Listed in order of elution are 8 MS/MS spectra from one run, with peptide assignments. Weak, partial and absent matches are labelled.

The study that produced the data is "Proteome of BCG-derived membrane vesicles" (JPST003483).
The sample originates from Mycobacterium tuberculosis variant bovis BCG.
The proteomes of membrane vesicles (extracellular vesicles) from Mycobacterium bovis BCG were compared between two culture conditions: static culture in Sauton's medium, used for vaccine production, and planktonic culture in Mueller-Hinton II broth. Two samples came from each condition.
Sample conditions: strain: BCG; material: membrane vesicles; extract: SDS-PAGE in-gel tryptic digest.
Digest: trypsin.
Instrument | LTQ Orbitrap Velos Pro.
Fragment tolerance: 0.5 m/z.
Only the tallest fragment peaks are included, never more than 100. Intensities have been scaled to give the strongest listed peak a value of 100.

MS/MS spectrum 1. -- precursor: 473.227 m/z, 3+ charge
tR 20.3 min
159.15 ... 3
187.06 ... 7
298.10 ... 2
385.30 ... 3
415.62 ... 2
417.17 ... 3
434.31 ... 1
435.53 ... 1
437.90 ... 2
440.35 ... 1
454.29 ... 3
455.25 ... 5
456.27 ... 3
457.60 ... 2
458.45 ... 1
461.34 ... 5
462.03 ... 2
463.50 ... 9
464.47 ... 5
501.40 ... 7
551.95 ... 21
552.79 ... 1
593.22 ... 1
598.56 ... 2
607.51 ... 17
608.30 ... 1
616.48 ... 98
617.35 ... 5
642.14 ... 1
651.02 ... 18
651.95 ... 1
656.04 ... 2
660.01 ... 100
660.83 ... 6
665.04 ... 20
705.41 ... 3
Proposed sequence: VSETSDH(+57.02)GYPIR, 65% or VSETSD(+57.02)HGYPIR, 10%
The site of the modification is ambiguous.
Neutral mass: 1416.659 Da
Peaks accounted for (first sequence):
ion	m/z
a2	159.15
b2	187.06
b3-18	298.10
y3	385.30
b4	417.17
y7(2+)	457.60
y8(2+)	501.40
y9(2+)	551.95
y10-18(2+)	607.51
y10(2+)	616.48
y11-18(2+)	651.02
y11(2+)	660.01

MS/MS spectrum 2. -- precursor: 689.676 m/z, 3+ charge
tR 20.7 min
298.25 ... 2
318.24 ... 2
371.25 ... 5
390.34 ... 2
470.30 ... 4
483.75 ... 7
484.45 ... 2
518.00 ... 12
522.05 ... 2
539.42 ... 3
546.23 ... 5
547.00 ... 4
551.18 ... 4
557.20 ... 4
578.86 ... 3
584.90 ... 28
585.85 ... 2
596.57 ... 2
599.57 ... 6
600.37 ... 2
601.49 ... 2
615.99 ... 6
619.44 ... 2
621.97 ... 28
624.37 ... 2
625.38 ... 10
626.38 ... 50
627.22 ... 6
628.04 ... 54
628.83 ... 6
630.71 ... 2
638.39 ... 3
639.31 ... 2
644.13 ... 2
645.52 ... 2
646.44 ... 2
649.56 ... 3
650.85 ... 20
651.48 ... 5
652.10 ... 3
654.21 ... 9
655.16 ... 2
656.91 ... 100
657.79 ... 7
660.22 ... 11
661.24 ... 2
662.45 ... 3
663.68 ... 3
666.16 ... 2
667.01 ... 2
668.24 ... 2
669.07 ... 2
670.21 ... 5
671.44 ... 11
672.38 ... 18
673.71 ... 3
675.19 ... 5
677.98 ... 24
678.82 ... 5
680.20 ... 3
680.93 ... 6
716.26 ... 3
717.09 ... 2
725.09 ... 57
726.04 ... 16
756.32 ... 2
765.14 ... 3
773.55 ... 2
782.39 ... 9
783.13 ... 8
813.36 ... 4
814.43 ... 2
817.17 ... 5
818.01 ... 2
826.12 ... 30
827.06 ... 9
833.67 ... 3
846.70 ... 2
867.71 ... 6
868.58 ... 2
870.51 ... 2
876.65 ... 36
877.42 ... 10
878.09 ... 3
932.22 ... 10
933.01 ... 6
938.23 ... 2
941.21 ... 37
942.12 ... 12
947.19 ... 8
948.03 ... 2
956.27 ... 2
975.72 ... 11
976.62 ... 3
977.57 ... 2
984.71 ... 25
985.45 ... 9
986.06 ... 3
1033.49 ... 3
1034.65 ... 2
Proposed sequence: unidentified
Neutral mass: 2066.006 Da

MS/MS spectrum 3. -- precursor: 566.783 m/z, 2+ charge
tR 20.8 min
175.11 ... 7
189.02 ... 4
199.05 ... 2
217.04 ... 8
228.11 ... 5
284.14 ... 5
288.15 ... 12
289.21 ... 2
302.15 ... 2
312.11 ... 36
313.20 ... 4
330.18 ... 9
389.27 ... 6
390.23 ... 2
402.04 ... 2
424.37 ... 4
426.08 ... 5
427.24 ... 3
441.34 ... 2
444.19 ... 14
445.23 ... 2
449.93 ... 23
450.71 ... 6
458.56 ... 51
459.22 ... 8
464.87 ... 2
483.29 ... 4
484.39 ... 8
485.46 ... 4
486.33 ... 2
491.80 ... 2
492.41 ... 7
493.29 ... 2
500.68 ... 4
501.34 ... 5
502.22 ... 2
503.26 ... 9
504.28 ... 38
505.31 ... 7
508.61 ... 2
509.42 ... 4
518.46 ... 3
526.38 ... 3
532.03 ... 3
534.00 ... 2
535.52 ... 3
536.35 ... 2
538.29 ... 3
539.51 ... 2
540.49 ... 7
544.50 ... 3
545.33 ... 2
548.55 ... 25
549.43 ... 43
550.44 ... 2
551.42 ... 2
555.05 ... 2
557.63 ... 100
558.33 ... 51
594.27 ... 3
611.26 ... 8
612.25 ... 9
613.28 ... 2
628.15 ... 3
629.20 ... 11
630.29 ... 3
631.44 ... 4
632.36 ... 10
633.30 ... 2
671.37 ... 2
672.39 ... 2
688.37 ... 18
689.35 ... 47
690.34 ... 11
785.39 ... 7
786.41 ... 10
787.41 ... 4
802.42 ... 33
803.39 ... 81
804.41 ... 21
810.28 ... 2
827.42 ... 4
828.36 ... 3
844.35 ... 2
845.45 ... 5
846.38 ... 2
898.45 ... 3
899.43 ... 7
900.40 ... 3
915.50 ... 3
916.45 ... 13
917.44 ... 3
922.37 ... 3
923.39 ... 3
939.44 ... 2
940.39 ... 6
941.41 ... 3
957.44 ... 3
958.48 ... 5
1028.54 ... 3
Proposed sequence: DTINGQN(+0.98)TIR, 65% or DTINGQ(+0.98)NTIR, 35%
The site of the modification is ambiguous.
Neutral mass: 1131.551 Da
Peaks accounted for (first sequence):
ion	m/z
y1	175.11
a2	189.02
b2-18	199.05
b2	217.04
y2	288.15
a3	302.15
b3-18	312.11
b3	330.18
y3	389.27
y3+i	390.23
b4	444.19
b4+i	445.23
y8-18(2+)	449.93
y8(2+)	458.56
b5-18	483.29
b5	501.34
b5+i	502.22
y4	504.28
y4+i	505.31
prec-18(2+)	557.63
b6-18	611.26
b6-17	612.25
b6-17+i	613.28
b6	629.20
b6+i	630.29
y5	632.36
y5+i	633.30
y6-18	671.37
y6	689.35
y6+i	690.34
y7-18	785.39
y7-17	786.41
y7-17+i	787.41
y7	803.39
y7+i	804.41
b8-18	827.42
b8	845.45
b8+i	846.38
y8-18	898.45
y8-17	899.43
y8-17+i	900.40
y8	916.45
y8+i	917.44
b9-18	940.39
b9	958.48

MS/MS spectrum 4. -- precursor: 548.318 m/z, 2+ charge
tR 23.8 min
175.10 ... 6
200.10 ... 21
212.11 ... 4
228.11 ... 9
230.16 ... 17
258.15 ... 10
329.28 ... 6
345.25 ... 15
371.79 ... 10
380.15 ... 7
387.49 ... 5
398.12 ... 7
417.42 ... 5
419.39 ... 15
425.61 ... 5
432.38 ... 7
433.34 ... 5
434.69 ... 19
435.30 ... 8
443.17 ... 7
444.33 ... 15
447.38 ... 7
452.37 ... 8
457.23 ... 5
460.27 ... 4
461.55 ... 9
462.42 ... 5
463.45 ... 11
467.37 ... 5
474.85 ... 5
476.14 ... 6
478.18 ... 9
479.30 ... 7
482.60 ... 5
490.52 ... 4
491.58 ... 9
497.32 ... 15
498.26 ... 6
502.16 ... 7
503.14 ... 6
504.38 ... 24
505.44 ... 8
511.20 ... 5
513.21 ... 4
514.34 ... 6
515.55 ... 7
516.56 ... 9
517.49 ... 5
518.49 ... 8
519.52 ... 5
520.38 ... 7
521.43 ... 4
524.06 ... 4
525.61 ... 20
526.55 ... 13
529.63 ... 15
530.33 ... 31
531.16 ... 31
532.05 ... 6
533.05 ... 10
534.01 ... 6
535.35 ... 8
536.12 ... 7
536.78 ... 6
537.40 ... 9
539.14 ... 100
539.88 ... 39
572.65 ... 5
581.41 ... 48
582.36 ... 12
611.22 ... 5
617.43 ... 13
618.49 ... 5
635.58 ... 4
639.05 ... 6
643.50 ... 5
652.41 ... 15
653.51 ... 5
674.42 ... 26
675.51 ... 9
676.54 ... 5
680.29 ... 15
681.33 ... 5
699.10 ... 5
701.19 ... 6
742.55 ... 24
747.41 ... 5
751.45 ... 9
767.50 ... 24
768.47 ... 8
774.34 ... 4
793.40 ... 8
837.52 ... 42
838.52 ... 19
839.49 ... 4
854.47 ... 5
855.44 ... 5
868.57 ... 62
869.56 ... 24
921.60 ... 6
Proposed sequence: (+57.02)-GLTSVHVAVR, 60%
Neutral mass: 1094.621 Da
Peaks accounted for:
ion	m/z
y1	175.10
a2	200.10
b2	228.11
b3	329.28
y3	345.25
y4	444.33
y9(2+)	491.58
b5-18	497.32
b5-18+i	498.26
prec-18(2+)	539.14
y5	581.41
y5+i	582.36
b6	652.41
b6+i	653.51
b7	751.45
y7	767.50
y7+i	768.47
y8	868.57
y8+i	869.56
b9	921.60

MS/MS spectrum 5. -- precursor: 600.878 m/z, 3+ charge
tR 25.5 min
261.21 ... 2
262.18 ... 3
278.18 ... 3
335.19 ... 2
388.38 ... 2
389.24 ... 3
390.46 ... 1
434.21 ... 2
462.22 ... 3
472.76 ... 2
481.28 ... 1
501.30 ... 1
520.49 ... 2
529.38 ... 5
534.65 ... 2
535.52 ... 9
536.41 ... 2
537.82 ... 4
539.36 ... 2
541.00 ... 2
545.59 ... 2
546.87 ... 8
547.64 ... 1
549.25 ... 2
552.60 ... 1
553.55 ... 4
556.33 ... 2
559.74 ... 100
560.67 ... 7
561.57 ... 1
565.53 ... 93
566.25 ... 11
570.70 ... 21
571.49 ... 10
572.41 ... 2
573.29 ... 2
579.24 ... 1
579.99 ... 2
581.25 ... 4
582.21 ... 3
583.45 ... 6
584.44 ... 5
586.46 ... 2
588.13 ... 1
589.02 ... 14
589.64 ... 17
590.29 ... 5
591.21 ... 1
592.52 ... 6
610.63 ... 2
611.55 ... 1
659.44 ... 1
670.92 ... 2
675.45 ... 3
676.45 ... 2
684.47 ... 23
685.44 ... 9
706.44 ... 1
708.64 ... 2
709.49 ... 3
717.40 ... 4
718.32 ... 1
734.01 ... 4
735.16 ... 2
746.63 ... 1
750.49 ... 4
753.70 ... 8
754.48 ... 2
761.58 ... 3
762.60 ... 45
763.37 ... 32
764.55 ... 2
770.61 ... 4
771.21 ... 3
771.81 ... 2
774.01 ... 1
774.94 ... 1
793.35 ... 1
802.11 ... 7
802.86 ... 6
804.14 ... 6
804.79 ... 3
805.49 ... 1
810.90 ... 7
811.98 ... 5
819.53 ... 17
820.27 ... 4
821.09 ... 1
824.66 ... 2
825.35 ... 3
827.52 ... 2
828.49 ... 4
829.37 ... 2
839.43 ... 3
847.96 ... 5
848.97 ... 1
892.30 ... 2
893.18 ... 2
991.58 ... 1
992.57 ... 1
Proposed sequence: YNGVFQEC(+57.02)C(+57.02)QAEDK, carrying an iron(III) ion in place of three protons (+52.911 Da) at an undetermined site, 90%
Neutral mass: 1799.612 Da
Peaks accounted for:
ion	m/z
y2	262.18
b2	278.18
y4	462.22
b5	581.25
y5	590.29
y5+i	591.21
y10(2+)	684.47
y12(2+)	762.60
y13(2+)	819.53

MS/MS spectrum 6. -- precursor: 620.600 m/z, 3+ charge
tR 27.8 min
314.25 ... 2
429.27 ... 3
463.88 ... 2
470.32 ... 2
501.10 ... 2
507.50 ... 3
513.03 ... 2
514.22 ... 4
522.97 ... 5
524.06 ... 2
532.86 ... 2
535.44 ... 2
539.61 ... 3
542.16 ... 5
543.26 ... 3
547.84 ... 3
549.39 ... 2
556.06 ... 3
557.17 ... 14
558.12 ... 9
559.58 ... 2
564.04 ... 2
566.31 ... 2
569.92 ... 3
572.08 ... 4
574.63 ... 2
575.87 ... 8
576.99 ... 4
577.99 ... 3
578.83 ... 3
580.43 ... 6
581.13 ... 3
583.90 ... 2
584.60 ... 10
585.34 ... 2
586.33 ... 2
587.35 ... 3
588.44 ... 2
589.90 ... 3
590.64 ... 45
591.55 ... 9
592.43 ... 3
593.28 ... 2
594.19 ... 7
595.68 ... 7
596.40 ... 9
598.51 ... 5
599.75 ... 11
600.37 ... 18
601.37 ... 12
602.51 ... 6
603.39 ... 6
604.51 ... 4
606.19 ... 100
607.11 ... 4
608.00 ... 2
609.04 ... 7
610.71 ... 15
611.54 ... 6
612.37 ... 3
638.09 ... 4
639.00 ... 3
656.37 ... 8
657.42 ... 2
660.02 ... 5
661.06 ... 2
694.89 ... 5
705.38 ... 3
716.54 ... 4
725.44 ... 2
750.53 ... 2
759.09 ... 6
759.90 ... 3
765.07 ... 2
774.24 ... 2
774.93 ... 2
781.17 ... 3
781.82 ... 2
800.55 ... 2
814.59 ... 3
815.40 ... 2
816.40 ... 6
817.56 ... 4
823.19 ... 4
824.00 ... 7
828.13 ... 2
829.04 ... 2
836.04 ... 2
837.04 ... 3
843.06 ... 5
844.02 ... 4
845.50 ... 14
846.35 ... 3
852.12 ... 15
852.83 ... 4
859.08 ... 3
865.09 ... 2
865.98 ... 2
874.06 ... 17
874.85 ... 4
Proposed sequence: no reliable match
Neutral mass: 1858.778 Da

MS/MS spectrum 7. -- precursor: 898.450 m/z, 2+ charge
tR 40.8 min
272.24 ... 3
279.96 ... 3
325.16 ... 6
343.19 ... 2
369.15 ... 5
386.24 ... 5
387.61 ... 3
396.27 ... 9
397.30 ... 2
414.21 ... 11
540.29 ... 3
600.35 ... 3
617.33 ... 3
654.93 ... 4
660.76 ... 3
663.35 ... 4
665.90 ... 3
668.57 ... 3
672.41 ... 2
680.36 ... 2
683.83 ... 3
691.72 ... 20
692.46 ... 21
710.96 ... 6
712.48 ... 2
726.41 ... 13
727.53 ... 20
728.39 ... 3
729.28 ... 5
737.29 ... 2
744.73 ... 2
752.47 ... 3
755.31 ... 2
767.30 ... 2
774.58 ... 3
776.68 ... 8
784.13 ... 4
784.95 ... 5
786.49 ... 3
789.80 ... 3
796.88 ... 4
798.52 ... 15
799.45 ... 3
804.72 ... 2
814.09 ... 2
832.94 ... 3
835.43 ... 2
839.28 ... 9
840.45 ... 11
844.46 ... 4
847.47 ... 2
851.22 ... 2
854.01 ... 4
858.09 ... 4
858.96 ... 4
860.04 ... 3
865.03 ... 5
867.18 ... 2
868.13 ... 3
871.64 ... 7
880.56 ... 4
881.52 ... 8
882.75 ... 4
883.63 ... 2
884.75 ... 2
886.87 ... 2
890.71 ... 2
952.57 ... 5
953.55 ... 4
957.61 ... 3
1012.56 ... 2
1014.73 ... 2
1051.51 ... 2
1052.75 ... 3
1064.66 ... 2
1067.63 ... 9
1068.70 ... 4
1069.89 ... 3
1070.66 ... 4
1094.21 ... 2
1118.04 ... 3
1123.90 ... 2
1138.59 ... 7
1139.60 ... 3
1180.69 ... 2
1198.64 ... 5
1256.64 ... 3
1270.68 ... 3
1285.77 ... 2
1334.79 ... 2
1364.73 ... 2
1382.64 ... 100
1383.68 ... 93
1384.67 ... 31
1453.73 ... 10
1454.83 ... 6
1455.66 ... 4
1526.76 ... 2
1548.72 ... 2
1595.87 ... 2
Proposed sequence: SLAAAPFADILWM(+31.99)ETK, 85%
Formula: C82H126N18O25S; Bonds covered: 11 of 15; Neutral mass: 1794.885 Da
Peaks accounted for:
ion	m/z
b3	272.24
b4-18	325.16
b4	343.19
a5	386.24
b5-18	396.27
b5-18+i	397.30
b5	414.21
y4	540.29
y11(2+)	691.72
y5	726.41
y12(2+)	727.53
b8	729.28
y14(2+)	798.52
y6	839.28
b9	844.46
y7	952.57
y7+i	953.55
b10	957.61
b11-18	1052.75
y8	1067.63
y8+i	1068.70
b11	1070.66
y9	1138.59
y9+i	1139.60
b12	1256.64
y11-18	1364.73
y11	1382.64
y11+i	1383.68
y12	1453.73
y12+i	1454.83
b14	1548.72
y14	1595.87

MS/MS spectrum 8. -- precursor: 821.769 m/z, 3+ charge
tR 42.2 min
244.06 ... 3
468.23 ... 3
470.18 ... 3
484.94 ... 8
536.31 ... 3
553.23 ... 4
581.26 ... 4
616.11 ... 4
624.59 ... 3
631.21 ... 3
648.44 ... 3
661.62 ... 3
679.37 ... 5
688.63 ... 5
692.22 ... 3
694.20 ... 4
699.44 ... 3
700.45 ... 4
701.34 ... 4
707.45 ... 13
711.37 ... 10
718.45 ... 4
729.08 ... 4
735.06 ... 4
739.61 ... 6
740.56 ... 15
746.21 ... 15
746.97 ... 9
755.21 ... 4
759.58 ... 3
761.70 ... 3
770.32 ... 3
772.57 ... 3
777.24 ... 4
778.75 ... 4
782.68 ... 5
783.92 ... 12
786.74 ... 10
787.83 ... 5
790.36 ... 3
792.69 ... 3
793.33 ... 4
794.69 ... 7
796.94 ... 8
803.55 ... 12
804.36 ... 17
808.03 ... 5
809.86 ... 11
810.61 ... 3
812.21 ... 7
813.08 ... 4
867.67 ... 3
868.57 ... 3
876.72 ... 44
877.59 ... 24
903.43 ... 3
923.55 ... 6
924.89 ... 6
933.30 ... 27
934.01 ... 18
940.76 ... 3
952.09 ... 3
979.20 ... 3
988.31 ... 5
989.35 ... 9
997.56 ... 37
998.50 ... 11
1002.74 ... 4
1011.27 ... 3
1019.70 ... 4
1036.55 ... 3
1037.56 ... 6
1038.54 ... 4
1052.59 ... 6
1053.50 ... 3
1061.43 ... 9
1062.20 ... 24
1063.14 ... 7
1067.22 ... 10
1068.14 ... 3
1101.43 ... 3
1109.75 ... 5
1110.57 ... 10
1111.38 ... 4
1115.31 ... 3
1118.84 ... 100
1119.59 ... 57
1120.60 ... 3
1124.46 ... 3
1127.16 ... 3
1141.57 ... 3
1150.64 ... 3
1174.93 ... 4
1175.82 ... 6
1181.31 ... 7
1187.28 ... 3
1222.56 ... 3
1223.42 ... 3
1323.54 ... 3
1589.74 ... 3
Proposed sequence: LLNEQLTSELTAINQ(+0.98)YFLHSK, 75% or LLNEQLTSELTAIN(+0.98)QYFLHSK, 20%
The site of the modification is ambiguous.
Neutral mass: 2462.285 Da
Peaks accounted for (first sequence):
ion	m/z
b4	470.18
b5-17	581.26
y5	631.21
b6	711.37
y12(2+)	718.45
y19-18(3+)	740.56
y15(2+)	876.72
y7	923.55
y16(2+)	933.30
y17(2+)	997.56
y8	1037.56
y8+i	1038.54
y18(2+)	1062.20
y19(2+)	1118.84
b10	1141.57
y9	1150.64
y20(2+)	1175.82